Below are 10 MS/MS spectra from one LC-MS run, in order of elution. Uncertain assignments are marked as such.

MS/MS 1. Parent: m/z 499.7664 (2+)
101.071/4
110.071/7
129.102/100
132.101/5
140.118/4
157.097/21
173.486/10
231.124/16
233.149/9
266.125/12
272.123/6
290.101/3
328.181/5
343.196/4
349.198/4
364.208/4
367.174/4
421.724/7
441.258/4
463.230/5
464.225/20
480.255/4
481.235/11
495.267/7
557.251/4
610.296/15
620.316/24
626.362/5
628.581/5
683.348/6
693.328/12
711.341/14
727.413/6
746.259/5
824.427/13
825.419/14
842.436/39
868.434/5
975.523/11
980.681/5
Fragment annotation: imm Q 101.071, imm H 110.071, a2 129.102, y1 132.101, b2 157.097, y2 233.149, internal HQ 266.125, b3 272.123, y3-H2O 343.196, y6²⁺ 364.208, internal HQT 367.174, y7²⁺ 421.724, y4-H2O 480.255, y4-NH3 481.235, internal TKHQ 495.267, b6-H2O 620.316, y5 626.362, y6 727.413, y7-H2O 824.427, y7-NH3 825.419, y7 842.436
Possible identities: {"GVDTKHQTL": "probable"}
Modifications: none
Matched intensity: 66%
Backbone bonds with an ion: 5 of 8
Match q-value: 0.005
Measured neutral mass: 997.518 Da

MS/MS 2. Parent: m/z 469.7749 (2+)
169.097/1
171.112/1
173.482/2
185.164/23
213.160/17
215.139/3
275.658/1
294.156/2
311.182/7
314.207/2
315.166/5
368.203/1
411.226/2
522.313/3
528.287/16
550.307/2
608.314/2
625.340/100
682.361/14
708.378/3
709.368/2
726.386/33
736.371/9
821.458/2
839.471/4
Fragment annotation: internal PA 169.097, a2 185.164, b2 213.160, internal LT 215.139, internal PGR 311.182, b3 314.207, y4 315.166, y6 528.287, internal PGRPAA 550.307, y7-NH3 608.314, y7 625.340, y8-H2O 708.378, y8-NH3 709.368, y8 726.386, y9-H2O 821.458, y9 839.471
Possible identities: {"VLTPGRPAAG": "confident"}
Modifications: none
Matched intensity: 86%
Backbone bonds with an ion: 5 of 9
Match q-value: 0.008
Measured neutral mass: 937.535 Da

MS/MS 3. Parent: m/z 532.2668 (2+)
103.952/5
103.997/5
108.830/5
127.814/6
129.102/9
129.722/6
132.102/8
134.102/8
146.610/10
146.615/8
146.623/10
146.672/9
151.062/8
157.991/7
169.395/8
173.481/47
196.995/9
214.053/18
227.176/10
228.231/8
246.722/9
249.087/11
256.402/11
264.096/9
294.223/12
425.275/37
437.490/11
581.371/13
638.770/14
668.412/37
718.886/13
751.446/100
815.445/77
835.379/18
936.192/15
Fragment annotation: no ion series assigned
Possible identities: not identified
Measured neutral mass: 1062.519 Da

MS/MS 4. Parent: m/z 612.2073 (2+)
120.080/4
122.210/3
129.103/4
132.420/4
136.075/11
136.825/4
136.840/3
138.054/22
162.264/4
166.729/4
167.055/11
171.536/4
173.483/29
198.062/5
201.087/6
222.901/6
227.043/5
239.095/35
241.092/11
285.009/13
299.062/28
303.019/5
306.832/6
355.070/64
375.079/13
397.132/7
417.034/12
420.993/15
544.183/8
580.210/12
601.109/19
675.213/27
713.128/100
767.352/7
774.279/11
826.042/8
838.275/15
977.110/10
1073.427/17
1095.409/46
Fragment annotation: no ion series assigned
Possible identities: unassigned
Measured neutral mass: 1222.400 Da

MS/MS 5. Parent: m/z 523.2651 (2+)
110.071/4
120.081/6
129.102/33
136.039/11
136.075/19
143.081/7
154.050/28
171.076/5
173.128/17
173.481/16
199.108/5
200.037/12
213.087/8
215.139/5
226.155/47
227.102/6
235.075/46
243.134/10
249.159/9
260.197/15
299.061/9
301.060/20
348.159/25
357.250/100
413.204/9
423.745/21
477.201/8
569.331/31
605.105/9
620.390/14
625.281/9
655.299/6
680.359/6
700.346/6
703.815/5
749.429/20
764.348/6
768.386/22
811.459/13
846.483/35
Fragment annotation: b2-CH4SO 171.076, b2 235.075, b3 348.159, y3 357.250, b4-CH4SO 413.204, b4 477.201, y5 569.331, b6-CH4SO 625.281, y6-H2O 680.359, y7 811.459
Possible identities: {"SM(ox)LEDPKLP": "possible"}
Measured neutral mass: 1044.516 Da

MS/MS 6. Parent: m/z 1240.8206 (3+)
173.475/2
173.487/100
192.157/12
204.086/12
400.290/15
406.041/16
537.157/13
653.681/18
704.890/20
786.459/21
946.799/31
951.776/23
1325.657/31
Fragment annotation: no ion series assigned
Possible identities: no peptide assigned
Measured neutral mass: 3719.440 Da

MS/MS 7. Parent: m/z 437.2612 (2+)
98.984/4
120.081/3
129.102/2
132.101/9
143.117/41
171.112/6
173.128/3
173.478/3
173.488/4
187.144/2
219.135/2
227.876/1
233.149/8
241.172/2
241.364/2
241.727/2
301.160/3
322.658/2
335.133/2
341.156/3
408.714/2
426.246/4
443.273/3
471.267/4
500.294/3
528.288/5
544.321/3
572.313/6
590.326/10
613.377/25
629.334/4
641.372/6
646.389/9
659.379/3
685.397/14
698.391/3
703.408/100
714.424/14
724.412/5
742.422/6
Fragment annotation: y1 132.101, a2 143.117, b2 171.112, y2 233.149, internal GSR 301.160, a5 443.273, b5 471.267, a6 500.294, b6 528.288, a7 613.377, b7 641.372, y6 646.389, y7-H2O 685.397, y7 703.408, a8 714.424, b8-H2O 724.412, b8 742.422
Possible identities: {"GLGSRGLTL": "probable"}
Modifications: none
Matched intensity: 78%
Backbone bonds with an ion: 6 of 8
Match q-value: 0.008
Measured neutral mass: 872.508 Da

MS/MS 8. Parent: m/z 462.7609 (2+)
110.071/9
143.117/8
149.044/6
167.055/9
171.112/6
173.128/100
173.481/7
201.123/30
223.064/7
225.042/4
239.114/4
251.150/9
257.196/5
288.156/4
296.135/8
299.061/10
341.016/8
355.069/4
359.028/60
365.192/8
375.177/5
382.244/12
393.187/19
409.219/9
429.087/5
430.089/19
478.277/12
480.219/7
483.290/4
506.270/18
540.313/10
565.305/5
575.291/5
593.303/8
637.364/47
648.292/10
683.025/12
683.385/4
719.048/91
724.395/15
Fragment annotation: imm H 110.071, a2 173.128, b2 201.123, b3 288.156, internal GTH 296.135, y3 382.244, internal PGTH 393.187, internal GTHL 409.219, y4 483.290, internal PGTHL 506.270, y5 540.313, y6 637.364, y7 724.395
Possible identities: {"SLSPGTHLL": "probable"}
Modifications: none
Matched intensity: 46%
Backbone bonds with an ion: 5 of 8
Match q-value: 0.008
Measured neutral mass: 923.507 Da

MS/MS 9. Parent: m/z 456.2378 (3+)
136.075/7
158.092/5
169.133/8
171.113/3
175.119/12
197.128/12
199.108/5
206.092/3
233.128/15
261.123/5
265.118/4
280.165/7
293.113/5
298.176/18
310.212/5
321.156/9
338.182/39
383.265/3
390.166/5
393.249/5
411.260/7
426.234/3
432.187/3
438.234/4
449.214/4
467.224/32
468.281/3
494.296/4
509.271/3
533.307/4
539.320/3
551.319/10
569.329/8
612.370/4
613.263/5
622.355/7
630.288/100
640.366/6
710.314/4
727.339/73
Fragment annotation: no ion series assigned
Possible identities: unidentified
Measured neutral mass: 1365.692 Da

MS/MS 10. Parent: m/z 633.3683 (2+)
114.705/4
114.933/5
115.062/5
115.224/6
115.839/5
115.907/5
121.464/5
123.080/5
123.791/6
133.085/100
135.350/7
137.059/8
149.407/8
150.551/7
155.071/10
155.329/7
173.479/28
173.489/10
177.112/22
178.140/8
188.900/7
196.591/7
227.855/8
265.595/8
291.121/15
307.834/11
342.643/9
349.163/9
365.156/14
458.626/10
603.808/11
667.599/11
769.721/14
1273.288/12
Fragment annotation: no ion series assigned
Possible identities: no reliable match
Measured neutral mass: 1264.722 Da

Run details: Sample from Homo sapiens. Conditions of this sample: run type: fraction series; strain: SK-N-MC expressing HLA-A*02:01; material: cells; health: Ewing sarcoma; treatment: untreated; extract: HLA class I peptides (bb7.2 immunoprecipitation); fraction: 9. Which protease was used? None; the peptides were measured undigested. For these measurements the instrument was Orbitrap Fusion.